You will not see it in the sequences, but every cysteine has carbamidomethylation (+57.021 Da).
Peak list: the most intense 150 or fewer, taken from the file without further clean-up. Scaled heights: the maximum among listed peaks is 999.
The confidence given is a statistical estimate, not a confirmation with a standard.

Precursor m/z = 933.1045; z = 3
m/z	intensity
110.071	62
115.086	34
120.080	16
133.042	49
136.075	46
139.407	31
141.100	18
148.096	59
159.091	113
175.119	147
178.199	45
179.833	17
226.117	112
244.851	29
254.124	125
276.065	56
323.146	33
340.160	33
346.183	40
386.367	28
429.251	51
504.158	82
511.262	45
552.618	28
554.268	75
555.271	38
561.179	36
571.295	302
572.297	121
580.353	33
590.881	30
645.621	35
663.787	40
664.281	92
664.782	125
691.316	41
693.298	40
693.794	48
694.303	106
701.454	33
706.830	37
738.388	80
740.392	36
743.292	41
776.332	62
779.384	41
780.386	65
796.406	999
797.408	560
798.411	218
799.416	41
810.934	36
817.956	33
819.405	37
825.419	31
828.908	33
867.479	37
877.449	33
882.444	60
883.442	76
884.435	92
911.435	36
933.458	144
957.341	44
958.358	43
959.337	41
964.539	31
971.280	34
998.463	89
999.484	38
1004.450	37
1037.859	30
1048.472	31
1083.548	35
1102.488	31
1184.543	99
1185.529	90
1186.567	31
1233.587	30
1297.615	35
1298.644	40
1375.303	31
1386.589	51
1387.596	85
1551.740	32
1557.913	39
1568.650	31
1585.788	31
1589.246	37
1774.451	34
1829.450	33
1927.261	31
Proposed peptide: [Dimethyl:2H(4)]-NRQPPDSGPMCDLLWSDPQPQNGR
ID confidence: tentative, 40%
Alternative assignments: other, tentative, 60%
Fragment matches:
mz,ion
796.41,y7
797.41,y7 13C
571.30,y5
798.41,y7 13C2
175.12,y1
572.30,y5 13C
159.09,immonium W
226.12,int QP
694.30,b12^2+
1184.54,y10
884.44,b8
998.46,y9
1387.60,b12
504.16,int PMCD
554.27,y5-NH3
276.07,int CD
133.04,immonium C(cam)
779.38,y7-NH3
799.42,y7 13C3
346.18,y3
555.27,y5-NH3 13C
740.39,b6
911.44,y8
1297.62,y11
340.16,int PQN

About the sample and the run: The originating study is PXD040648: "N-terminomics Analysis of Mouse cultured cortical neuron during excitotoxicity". The specimen is from Mus musculus. The study asks which neuronal proteins are proteolytically processed during glutamate-induced excitotoxicity, using N-terminomics (TAILS) on cultured mouse cortical neurons. Untreated neurons and neurons treated with 100 µM glutamate, with or without 20 µM calpeptin, for 30 or 240 min were differentially dimethyl-labelled and combined 1:1, in three biological replicates. These runs appear to be fractions of a calpeptin plus glutamate, 240 min, replicate 3 mix. Experimental condition: strain: C57BL/6; material: primary cortical neurons (embryonic, 7 days in vitro); medium: neurobasal medium with B27; extract: N-terminal peptide enrichment (TAILS); fraction: fraction 2. Protease used: trypsin. Spectra from LTQ Orbitrap, fragmentation method HCD.